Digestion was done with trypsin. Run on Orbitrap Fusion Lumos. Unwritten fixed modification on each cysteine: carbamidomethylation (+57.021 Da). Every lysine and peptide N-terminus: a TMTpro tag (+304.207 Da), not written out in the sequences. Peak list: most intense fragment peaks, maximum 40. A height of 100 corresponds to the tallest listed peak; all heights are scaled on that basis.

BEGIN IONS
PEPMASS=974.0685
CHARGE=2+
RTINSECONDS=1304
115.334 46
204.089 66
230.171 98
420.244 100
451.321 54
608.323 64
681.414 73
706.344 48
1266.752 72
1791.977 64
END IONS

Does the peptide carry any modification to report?
No.

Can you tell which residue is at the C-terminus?
Lysine (K)

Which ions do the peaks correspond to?
451.321 -> y1 +K, 681.414 -> y3 +TE, 420.244 -> b1 +D, 608.323 -> b3 +TS

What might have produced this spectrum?
DTSPEKTEK
Reliability: 0.99
Competing matches: none